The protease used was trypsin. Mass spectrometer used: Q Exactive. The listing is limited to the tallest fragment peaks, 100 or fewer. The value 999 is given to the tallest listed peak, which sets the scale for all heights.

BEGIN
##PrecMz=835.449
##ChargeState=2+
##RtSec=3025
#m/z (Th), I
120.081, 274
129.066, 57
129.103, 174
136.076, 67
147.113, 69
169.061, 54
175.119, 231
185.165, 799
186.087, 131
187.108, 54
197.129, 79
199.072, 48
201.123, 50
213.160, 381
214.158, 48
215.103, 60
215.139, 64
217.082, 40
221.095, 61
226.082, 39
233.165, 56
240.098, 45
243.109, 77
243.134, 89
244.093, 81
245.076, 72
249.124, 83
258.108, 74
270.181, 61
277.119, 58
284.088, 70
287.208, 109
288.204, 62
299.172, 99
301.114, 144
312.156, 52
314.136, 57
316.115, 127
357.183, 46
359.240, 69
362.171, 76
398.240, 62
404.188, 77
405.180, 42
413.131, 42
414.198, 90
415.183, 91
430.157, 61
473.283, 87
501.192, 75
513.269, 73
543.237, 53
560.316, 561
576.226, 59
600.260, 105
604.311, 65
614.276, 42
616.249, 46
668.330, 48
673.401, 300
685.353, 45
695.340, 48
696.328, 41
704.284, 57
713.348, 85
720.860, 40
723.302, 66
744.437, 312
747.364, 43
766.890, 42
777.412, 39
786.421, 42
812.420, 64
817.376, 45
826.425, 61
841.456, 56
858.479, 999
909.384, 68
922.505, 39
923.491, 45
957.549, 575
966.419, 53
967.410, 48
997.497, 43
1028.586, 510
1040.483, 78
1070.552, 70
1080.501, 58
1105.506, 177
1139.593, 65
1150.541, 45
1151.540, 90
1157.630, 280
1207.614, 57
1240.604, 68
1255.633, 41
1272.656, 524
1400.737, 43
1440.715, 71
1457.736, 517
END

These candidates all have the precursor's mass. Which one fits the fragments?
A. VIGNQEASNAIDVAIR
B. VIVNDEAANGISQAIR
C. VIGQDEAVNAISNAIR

Best fit: C
For the b and y ions, the match counts are 7 for A, 8 for B and 20 for C.

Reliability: almost certain
Annotated peaks: 858.479 (y8), 185.165 (a2), 957.549 (y9), 560.316 (y5), 1272.656 (y12), 1457.736 (y14), 1028.586 (y10), 213.160 (b2), 744.437 (y7), 673.401 (y6), 1157.630 (y11), 175.119 (y1), 301.114 (internal-GQD), 186.087 (internal-GQ), 316.115 (internal-DEA), 299.172 (internal-IGQ), 415.183 (internal-DEAV), 414.198 (internal-IGQD), 473.283 (y4), 713.348 (b7), 244.093 (internal-QD), 513.269 (b5), 245.076 (internal-DE), 1440.715 (y14-NH3), 359.240 (y3), 812.420 (b8), 288.204 (y2), 398.240 (b4), 430.157 (internal-GQDE), 270.181 (b3), 841.456 (y8-NH3), 201.123 (internal-IS), 695.340 (b7-H2O), 685.353 (a7), 997.497 (b10), 1255.633 (y12-NH3), 720.860 (y14-NH3++), 217.082 (internal-DE-CO)
Further peaks fit a co-eluting peptide: EFASEPVWFGDNDR, 2+, precursor 834.87. Ions: 277.119 (b2), 404.188 (y3), 723.302 (y6), 909.384 (y7), 1105.506 (y9)